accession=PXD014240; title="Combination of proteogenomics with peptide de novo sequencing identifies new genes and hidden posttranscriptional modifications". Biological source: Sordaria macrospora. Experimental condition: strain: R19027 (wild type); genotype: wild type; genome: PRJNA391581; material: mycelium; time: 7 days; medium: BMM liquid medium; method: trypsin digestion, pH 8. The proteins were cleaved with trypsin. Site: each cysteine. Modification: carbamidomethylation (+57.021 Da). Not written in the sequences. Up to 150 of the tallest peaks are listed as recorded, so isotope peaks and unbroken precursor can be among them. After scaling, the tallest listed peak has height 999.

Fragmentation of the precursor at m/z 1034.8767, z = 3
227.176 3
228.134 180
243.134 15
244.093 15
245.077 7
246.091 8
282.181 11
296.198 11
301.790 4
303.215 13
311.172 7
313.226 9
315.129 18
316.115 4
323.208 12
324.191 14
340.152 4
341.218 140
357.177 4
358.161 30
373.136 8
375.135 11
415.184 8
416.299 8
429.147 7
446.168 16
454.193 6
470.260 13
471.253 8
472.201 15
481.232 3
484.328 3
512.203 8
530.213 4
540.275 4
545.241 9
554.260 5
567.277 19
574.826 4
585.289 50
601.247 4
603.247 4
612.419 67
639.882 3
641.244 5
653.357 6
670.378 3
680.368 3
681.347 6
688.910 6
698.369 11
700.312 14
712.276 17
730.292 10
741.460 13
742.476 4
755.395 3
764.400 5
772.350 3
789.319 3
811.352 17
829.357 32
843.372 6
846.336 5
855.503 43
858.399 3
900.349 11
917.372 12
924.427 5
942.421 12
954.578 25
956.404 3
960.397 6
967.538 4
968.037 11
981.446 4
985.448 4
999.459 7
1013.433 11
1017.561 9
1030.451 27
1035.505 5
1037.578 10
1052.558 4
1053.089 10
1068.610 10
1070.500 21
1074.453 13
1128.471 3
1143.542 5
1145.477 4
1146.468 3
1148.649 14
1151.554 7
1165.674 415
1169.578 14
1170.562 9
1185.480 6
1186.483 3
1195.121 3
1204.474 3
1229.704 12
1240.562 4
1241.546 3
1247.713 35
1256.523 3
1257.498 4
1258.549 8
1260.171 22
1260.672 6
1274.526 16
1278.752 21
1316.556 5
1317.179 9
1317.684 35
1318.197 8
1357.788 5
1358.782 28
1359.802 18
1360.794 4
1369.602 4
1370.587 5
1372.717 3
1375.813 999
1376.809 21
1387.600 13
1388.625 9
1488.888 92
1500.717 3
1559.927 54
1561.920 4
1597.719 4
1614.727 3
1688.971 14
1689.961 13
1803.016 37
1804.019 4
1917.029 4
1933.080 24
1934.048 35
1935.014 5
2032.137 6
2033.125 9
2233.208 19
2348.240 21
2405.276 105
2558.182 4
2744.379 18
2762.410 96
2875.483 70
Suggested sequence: NLIEDLGDEAVMNEAIPLPNVNEPVLRK
Probability correct: 0.99
Next best: none close
Modifications: none | Elemental formula: C135H224N36O45S | Bonds covered: 24 of 27 | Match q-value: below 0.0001 | Precursor neutral mass: 3101.608 Da | Residues the ladder does not order: N1-L2, P24-V25, R27-K28
Fragment annotation: y(2) at 303.22 | y(3) at 416.30 | y(5) at 612.42 | y(6) at 741.46 | y(7) at 855.50 | y(8) at 954.58 | y(9) at 1068.61 | y(10) at 1165.67 | y(11) at 1278.75 | y(11)^2 at 639.88 | y(12) at 1375.81 | y(13) at 1488.89 | y(14) at 1559.93 | y(15) at 1688.97 | y(16) at 1803.02 | y(17) at 1934.05 | y(17)^2 at 967.54 | y(18) at 2033.13 | y(20) at 2233.21 | y(21) at 2348.24 | y(22) at 2405.28 | y(24)^2 at 1317.18 | y(25) at 2762.41 | y(26) at 2875.48 | b(2) at 228.13 | b(3) at 341.22 | b(4) at 470.26 | b(5) at 585.29 | b(6) at 698.37 | b(7) at 755.40 | b(9) at 999.46 | b(10) at 1070.50 | b(11) at 1169.58 | b(15) at 1614.73 | y(10)-NH3 at 1148.65 | y(10)-NH3^2 at 574.83 | y(12)-H2O at 1357.79 | y(12)-NH3 at 1358.78 | y(17)-NH3 at 1917.03 | y(25)-H2O at 2744.38 | y(25)-H2O^2 at 1372.72 | b(3)-H2O at 323.21 | b(3)-NH3 at 324.19 | b(5)-H2O at 567.28 | b(6)-H2O at 680.37 | b(6)-NH3 at 681.35 | b(9)-H2O at 981.45 | b(11)-H2O at 1151.55 | b(15)-NH3 at 1597.72 | a(3) at 313.23 | a(6) at 670.38 | int LI at 227.18 | int IE at 243.13 | int NE at 244.09 | int ED at 245.08 | int MN at 246.09 | int AIP at 282.18 | int PNV at 311.17 | int NEA at 315.13 | int DEA at 316.12 | int IED-H2O at 340.15 | int IED at 358.16 | int GDEA at 373.14 | int MNE at 375.14 | int EDLG at 415.18 | int MNEA at 446.17 | int PNVNE at 554.26 | y(12) 13C at 1376.81 | y(15) 13C at 1689.96 | y(16) 13C at 1804.02